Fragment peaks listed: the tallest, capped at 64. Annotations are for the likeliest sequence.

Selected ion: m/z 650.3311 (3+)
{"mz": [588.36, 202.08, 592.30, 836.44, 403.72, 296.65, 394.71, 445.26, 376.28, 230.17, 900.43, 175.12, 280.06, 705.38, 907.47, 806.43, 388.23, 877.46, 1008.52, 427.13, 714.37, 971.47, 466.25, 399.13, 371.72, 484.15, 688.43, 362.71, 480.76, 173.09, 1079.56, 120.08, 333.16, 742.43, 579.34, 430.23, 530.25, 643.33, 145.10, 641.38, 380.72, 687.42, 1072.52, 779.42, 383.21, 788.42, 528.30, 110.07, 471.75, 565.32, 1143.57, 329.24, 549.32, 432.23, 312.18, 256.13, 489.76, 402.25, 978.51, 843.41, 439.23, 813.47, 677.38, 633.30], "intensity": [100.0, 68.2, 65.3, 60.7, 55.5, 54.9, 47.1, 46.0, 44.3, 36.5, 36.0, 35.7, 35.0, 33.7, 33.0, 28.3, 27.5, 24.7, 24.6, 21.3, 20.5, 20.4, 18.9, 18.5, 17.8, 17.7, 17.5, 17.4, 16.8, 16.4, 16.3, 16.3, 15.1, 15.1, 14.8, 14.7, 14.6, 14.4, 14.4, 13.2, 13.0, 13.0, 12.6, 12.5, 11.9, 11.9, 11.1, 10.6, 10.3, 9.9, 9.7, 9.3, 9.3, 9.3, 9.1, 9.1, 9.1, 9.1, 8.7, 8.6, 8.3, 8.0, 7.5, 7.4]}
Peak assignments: y1+ = 175.12 | y2+ = 312.18 | y3+ = 383.21 | y4+ = 530.25 | y5+ = 643.33 | y6+ = 714.37 | y7+ = 843.41 | y8+ = 900.43 | y9+ = 971.47 | y10+ = 1072.52 | y11+ = 1143.57 | b2+ = 445.26 | b3+ = 592.30 | b4+ = 705.38 | b5+ = 806.43 | b6+ = 877.46 | b7+ = 978.51 | y4-CH4SO+ = 466.25 | y7-CH4SO+ = 779.42 | y8-CH4SO+ = 836.44 | y9-CH4SO+ = 907.47 | y10-CH4SO+ = 1008.52 | y11-CH4SO+ = 1079.56 | b3-CH4SO+ = 528.30 | b4-CH4SO+ = 641.38 | b5-CH4SO+ = 742.43 | b5-H2O+ = 788.42 | b6-CH4SO+ = 813.47 | a4+ = 677.38 | imm. H = 110.07 | intact tag = 230.17
Proposed peptide: [TMT6plex]-SQM[Oxidation]LTATAGEAIM[Oxidation]AHR
Chance of being right: 99%
Other contenders: -
Modifications: a TMT 6/10/11-plex tag on the N-terminus, oxidation on M3 and oxidation on M13
Chemical formula: C77[13C]4H138N23[15N]O27S2
Mass error: +0.3 ppm
Precursor neutral mass: 1947.971 Da

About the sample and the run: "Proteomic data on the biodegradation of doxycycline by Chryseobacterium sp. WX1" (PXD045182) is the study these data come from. The sample is from Chryseobacterium sp. P567. Recorded for this sample: strain: WX1; material: cells; time: 24 h; medium: doxycycline degradation medium. Protease used: trypsin. The measurements used Orbitrap Exploris 480 as the mass spectrometer and HCD for fragmentation.